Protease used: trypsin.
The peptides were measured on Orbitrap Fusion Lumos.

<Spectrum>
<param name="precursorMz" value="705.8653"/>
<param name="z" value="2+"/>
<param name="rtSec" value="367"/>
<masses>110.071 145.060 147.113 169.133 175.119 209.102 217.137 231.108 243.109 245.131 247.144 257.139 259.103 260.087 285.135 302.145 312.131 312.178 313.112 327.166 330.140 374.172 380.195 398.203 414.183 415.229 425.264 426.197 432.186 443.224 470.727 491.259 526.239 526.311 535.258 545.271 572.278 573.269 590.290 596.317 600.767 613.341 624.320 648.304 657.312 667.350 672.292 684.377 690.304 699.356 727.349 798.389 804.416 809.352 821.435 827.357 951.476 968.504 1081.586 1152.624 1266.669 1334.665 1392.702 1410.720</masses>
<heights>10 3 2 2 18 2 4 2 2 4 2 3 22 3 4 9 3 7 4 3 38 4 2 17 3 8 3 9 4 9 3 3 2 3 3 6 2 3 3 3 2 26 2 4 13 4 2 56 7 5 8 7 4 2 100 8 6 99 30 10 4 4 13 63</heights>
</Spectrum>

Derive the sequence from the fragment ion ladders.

For precursor m/z 705.8653 and charge 2+: neutral mass 1409.716 Da.

y ions read from the C-terminal end; the starting point is water plus a proton (19.018):
y1 175.119: +156.101 = R
y2 312.178: +137.059 = H
y3 425.264: +113.086 = L/I
y4 526.311: +101.047 = T
y5 613.341: +87.030 = S
y6 684.377: +71.036 = A
y7 821.435: +137.058 = H
y8 968.504: +147.069 = F
y9 1081.586: +113.082 = L/I
y10 1152.624: +71.038 = A
y11 1266.669: +114.045 = N
Gap from the last y ion to MH+: 144.05 = maybe G + S; order not shown

Reading the b ions from the N-terminus, with a proton (1.007) as the start:
b2 145.060: +144.053 = maybe G + S; order not shown
b3 259.103: +114.043 = N
b4 330.140: +71.037 = A
b5 443.224: +113.084 = L/I
b6 590.290: +147.066 = F
b7 727.349: +137.059 = H
b8 798.389: +71.040 = A

Partial sequence: <gap 144.053>NALFHASTLHR. L stands for leucine or isoleucine, which have the same mass.

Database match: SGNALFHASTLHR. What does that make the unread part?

144.053 Da is SG, whose residues add up to 144.053.
The whole peptide comes to 1409.716 Da, against 1409.716 measured.

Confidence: near certain
What each peak is:
mz,ion
110.071,imm(H)
145.060,b2
175.119,y1
209.102,internal HA
231.108,a3
243.109,internal GNA
257.139,internal FH-CO
259.103,b3
285.135,internal FH
302.145,a4
312.131,b4-H2O
312.178,y2
313.112,b4-NH3
330.140,b4
415.229,a5
425.264,y3
426.197,b5-NH3
443.224,b5
526.311,y4
572.278,b6-H2O
573.269,b6-NH3
590.290,b6
596.317,y5-NH3
613.341,y5
667.350,y6-NH3
684.377,y6
699.356,a7
727.349,b7
798.389,b8
804.416,y7-NH3
821.435,y7
951.476,y8-NH3
968.504,y8
1081.586,y9
1152.624,y10
1266.669,y11
1410.720,parent